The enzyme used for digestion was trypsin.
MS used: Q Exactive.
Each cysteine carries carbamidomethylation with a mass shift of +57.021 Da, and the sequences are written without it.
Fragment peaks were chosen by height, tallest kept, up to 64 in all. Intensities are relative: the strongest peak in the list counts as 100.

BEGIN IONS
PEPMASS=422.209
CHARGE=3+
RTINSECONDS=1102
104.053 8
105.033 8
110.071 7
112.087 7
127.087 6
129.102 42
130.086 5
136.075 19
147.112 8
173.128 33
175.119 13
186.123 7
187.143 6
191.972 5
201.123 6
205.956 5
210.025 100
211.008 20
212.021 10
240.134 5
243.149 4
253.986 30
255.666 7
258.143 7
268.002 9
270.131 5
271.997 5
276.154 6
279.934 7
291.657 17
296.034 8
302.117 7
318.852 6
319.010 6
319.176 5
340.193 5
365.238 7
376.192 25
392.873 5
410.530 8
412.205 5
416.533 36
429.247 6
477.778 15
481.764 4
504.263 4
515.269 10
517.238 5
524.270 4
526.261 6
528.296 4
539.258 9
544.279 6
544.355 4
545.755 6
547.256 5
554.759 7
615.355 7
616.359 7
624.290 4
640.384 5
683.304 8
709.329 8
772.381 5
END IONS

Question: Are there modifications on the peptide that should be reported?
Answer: Negative.

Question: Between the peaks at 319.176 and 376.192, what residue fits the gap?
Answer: The separation is 57.016, consistent with glycine (G) at residue mass 57.021.

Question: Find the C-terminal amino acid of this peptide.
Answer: Arginine (R).

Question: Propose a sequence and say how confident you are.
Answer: GPRRDGSYGSGR
Conf.: 99%

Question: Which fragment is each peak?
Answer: 112.087 (immonium R-NH3) | 127.087 (a2) | 136.075 (immonium Y) | 175.119 (y1) | 270.131 (y5^2) | 291.657 (b5^2) | 319.176 (y3) | 376.192 (y4) | 416.533 (p-NH3^3) | 517.238 (b10^2) | 539.258 (y5) | 545.755 (b11^2) | 547.256 (y10-NH3^2) | 683.304 (y7) | 709.329 (b7-NH3)

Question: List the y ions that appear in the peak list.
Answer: y1, y3, y4, y5 and y7.

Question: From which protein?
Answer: Serine/arginine-rich splicing factor 4 (SRSF4, Q08170, Homo sapiens), residues 72 to 83; the same sequence is also encoded elsewhere (other genes: 1).

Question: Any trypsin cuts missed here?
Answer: n = 2; after R3 and R4.

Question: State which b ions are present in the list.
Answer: b5, b10 and b11.